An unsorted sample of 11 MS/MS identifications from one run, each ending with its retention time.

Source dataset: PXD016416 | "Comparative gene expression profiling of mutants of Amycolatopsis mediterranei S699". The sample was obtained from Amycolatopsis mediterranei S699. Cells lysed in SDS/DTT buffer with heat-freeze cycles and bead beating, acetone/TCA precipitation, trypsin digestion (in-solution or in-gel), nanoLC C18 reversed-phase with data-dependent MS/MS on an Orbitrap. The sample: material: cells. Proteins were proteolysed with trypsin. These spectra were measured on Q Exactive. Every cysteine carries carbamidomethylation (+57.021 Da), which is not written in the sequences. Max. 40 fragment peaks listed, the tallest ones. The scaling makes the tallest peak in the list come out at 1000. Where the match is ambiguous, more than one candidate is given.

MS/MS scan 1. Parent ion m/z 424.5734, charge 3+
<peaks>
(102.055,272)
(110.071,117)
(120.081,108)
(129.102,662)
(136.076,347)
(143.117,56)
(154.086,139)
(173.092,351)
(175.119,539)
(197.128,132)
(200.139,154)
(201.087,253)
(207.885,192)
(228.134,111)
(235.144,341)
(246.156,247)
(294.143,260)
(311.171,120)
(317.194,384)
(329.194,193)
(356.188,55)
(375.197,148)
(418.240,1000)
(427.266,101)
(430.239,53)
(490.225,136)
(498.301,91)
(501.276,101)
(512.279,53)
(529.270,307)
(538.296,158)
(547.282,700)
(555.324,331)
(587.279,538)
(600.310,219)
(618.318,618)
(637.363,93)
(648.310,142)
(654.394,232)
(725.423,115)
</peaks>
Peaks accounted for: y1 +R at 175.119; y2 +A at 246.156; y3 +A at 317.194; y4 +T at 418.240; y5 +E at 547.282; y6 +A at 618.318; b2 +AK at 200.139; b4 +VQ at 427.266; b5 +A at 498.301; b6 +G at 555.324; b7 +V at 654.394; b8 +A at 725.423; y5-H2O at 529.270; y6-H2O at 600.310; b6-NH3 at 538.296; b7-NH3 at 637.363; TA internal at 173.092; AE internal at 201.087; VQ internal at 228.134; imm(E) at 102.055
Best match: AKVQAGVAETAAR [0.98]
tR = 24.4 min

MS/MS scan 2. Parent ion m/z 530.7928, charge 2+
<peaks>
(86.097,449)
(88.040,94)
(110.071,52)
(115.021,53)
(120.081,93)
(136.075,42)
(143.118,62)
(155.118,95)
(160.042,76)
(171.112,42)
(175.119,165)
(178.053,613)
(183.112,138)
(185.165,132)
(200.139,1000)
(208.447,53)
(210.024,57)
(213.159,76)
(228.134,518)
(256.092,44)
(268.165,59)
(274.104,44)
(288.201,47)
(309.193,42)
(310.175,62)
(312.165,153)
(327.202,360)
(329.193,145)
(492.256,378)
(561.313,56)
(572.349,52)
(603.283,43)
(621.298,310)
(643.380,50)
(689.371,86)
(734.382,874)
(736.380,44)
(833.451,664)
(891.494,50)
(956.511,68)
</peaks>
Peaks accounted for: y1 +R at 175.119; y3 +PG at 329.193; y4 +Y at 492.256; y5 +E at 621.298; y6 +L at 734.382; y7 +V at 833.451; b2 +NL at 228.134; b3 +V at 327.202; y3-NH3 at 312.165; y5-H2O at 603.283; b3-H2O at 309.193; b3-NH3 at 310.175; a2 at 200.139; LV-CO internal at 185.165; LV internal at 213.159; imm(L/I) at 86.097; imm(Y) at 136.075
Best match: NLVLEYPGR [0.99]
tR = 39.9 min

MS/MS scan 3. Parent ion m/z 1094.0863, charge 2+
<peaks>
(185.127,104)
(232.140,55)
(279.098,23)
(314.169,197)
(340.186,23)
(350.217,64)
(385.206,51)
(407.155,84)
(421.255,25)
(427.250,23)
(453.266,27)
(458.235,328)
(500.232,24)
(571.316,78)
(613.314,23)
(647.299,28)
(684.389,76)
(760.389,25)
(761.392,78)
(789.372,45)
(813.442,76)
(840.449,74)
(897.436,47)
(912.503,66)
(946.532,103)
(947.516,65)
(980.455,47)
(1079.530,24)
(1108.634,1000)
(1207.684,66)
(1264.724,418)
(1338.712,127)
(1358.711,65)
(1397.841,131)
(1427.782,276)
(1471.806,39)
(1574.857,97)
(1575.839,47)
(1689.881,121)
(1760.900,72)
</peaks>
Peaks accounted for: y2 +GR at 232.140; y4 +PE at 458.235; y5 +L at 571.316; y6 +L at 684.389; y7 +E at 813.442; y8 +V at 912.503; y10 +PV at 1108.634; y11 +V at 1207.684; y12 +G at 1264.724; y13 +Y at 1427.782; y14 +F at 1574.857; y15 +D at 1689.881; y16 +A at 1760.900; b2 +LA at 185.127; b3 +E at 314.169; b4 +L at 427.250; b6 +AD at 613.314; b7 +F at 760.389; b9 +YG at 980.455; b10 +V at 1079.530; LPE internal at 340.186; AELA internal at 385.206; ELLP internal at 453.266
Best match: LAELADFYGVPVVELLPEGR [0.99]
tR = 69.6 min

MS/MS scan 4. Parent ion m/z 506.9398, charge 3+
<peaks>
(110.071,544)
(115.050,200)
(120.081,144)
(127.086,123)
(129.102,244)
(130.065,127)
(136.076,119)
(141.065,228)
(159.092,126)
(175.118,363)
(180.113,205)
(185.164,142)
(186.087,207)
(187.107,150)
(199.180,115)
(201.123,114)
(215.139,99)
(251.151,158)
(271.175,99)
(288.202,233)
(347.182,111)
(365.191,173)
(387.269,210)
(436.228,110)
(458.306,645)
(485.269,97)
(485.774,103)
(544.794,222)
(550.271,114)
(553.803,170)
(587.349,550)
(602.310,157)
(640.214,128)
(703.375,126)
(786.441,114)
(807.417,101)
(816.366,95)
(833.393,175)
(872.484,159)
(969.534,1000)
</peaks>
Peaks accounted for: y1 +R at 175.118; y2 +L at 288.202; y3 +V at 387.269; y4 +A at 458.306; y5 +E at 587.349; y8 +GEV at 872.484; y9 +P at 969.534; y9²⁺ at 485.269; y10²⁺ +H at 553.803; b2 +GG at 115.050; b3 +A at 186.087; b6 +NIH at 550.271; b9 +PGE at 833.393; y2-NH3 at 271.175; y10-H2O²⁺ at 544.794; b9-NH3 at 816.366; IH internal at 251.151; NIH internal at 365.191; ANIH internal at 436.228; imm(H) at 110.071; y9²⁺ isotope at 485.774
Best match: GGANIHPGEVEAVLR [0.99]
tR = 46.8 min

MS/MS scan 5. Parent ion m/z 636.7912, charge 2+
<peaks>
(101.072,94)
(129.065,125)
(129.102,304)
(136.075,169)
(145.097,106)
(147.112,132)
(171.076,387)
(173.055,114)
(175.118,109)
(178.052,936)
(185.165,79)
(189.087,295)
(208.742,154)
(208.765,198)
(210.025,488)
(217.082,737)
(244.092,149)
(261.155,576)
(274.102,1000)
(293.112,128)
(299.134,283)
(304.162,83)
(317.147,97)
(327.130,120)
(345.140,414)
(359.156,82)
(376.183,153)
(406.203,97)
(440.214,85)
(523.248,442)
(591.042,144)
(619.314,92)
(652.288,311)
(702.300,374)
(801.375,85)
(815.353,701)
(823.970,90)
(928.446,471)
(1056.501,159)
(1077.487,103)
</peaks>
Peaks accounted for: y1 +K at 147.112; y2 +N at 261.155; y3 +D at 376.183; y4 +F at 523.248; y5 +E at 652.288; y6 +Y at 815.353; y7 +L at 928.446; y9 +GA at 1056.501; b2 +TD at 217.082; b3 +G at 274.102; b4 +A at 345.140; y1-H2O at 129.102; y3-NH3 at 359.156; b4-H2O at 327.130; b5-H2O at 440.214; a2 at 189.087; a4 at 317.147; GA-CO internal at 101.072; GA internal at 129.065; DG internal at 173.055; DGA internal at 244.092; YE internal at 293.112; imm(Y) at 136.075
Best match: TDGALYEFDNK [0.99]
tR = 37.4 min

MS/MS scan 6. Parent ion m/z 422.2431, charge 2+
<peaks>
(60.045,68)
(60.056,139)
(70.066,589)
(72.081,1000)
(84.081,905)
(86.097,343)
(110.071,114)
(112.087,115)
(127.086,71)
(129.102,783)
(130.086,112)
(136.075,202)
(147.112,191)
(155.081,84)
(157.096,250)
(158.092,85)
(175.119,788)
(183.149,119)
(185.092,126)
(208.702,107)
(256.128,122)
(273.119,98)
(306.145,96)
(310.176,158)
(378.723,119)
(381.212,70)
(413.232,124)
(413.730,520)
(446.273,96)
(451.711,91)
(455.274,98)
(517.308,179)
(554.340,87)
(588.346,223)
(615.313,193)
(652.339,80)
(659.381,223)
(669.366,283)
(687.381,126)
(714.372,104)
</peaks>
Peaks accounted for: y1 +R at 175.119; y6 at 687.381; b4 at 455.274; b5 +V at 554.340; b6 +D at 669.366; y1-NH3 at 158.092; y2-NH3 at 273.119; b6-NH3 at 652.339; precursor-NH3²⁺ at 413.730; imm(V) at 72.081; imm(L/I) at 86.097; imm(R-NH3) at 112.087
Best match: RNALVDR [0.99]
tR = 23.1 min

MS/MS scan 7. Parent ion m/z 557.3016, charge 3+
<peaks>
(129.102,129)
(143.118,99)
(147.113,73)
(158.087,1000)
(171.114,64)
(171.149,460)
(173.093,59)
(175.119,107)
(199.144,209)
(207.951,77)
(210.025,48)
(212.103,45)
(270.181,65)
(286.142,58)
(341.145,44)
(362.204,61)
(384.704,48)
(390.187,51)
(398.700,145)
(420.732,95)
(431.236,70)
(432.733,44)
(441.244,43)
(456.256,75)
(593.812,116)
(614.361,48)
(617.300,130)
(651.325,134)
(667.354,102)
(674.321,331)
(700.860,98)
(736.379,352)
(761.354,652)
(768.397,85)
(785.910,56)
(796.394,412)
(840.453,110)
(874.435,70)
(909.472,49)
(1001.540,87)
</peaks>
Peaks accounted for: y1 +K at 147.113; y3 +SQ at 362.204; y9 at 1001.540; y11²⁺ +AN at 593.812; y12²⁺ +D at 651.325; y13²⁺ +V at 700.860; y14²⁺ +A at 736.379; y15²⁺ +V at 785.910; b2 +VV at 199.144; b3 +A at 270.181; y1-H2O at 129.102; y3-NH3²⁺ at 173.093; a2 at 171.149; AVD internal at 286.142
Best match: VVAVDANPDRGTLSQK [0.99]
Likely co-fragmented peptide: ADRLPNELSGGEQQR [z=3] - y1 at 175.119; y3 at 431.236; b4 at 456.256; y5 at 617.300; b6 at 667.354; y6 at 674.321; y7 at 761.354; b7 at 796.394; y8 at 874.435
tR = 30.0 min

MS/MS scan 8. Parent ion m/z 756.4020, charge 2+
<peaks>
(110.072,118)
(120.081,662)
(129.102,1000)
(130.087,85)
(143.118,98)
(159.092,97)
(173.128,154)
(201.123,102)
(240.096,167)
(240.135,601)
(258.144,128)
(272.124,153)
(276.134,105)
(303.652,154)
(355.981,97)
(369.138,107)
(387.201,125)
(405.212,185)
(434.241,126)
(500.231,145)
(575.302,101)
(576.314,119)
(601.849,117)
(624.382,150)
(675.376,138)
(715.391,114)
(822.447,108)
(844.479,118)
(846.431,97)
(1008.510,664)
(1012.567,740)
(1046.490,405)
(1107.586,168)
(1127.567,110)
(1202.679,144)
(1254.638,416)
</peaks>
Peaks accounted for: y3 +WTK at 434.241; y5 +AA at 576.314; y6 +V at 675.376; y7 +F at 822.447; y9 +AD at 1008.510; y10 +V at 1107.586; y11 +F at 1254.638; b2 +EK at 258.144; b3 +F at 405.212; y1-H2O at 129.102; y1-NH3 at 130.087; b2-H2O at 240.135; b3-H2O at 387.201; imm(F) at 120.081; imm(W) at 159.092
Best match: EKFVADFVAAWTK [0.99]
tR = 51.7 min

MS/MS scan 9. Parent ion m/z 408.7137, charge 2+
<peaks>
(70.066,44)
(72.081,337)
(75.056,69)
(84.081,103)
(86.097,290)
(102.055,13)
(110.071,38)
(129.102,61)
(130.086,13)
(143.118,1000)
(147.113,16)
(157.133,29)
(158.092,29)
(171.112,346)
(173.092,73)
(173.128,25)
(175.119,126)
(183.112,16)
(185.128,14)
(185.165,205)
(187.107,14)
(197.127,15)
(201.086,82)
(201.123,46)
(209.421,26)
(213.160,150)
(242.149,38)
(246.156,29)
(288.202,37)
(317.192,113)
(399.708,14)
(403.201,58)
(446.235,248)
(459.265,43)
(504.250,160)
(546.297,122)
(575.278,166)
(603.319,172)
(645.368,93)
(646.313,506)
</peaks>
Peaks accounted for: y1 +R at 175.119; y2 +A at 246.156; y3 +A at 317.192; y4 +E at 446.235; y5 +E at 575.278; y6 +A at 646.313; b2 +GI at 171.112; b3 +A at 242.149; y1-NH3 at 158.092; a2 at 143.118; precursor-H2O²⁺ at 399.708; IA-CO internal at 157.133; AE-CO internal at 173.092; IA internal at 185.128; AE internal at 201.086; imm(L/I) at 86.097; imm(E) at 102.055
Best match: GIAEEAAR [0.99]
tR = 29.9 min

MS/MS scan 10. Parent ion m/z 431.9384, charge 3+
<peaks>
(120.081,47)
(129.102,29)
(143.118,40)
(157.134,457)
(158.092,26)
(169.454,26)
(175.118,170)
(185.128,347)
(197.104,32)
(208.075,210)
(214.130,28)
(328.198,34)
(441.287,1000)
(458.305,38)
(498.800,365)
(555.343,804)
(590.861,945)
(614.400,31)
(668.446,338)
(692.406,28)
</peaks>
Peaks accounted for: y1 +R at 175.118; y4 +LIG at 458.305; y6 +PI at 668.446; y8²⁺ +GR at 441.287; y9²⁺ +D at 498.800; y10²⁺ +L at 555.343; y11²⁺ +A at 590.861; b2 +IA at 185.128; y1-NH3 at 158.092; y2-H2O at 214.130; y3-NH3 at 328.198; a2 at 157.134
Best match: IALDGRPILIGR [0.99]
tR = 41.9 min

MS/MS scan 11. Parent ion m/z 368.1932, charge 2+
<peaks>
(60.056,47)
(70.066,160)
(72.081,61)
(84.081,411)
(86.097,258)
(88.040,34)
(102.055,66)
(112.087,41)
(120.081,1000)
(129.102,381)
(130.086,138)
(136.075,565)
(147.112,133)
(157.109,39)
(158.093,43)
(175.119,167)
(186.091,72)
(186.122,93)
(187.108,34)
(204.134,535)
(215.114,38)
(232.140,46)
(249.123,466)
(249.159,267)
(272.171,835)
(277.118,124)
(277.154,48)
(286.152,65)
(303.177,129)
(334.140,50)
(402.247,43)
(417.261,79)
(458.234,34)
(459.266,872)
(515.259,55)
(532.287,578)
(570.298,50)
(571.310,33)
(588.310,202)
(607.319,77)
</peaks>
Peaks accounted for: y1 +R at 175.119; y2 +G at 232.140; y3 +A at 303.177; y4 +V at 402.247; y5 +G at 459.266; y6 +E at 588.310; b2 +FE at 277.118; b3 +G at 334.140; y1-H2O at 157.109; y1-NH3 at 158.093; y2-NH3 at 215.114; y3-NH3 at 286.152; y6-H2O at 570.298; a2 at 249.123; imm(V) at 72.081; imm(E) at 102.055; imm(R-NH3) at 112.087; imm(F) at 120.081
Best match: FEGVAGR [0.99]
tR = 25.9 min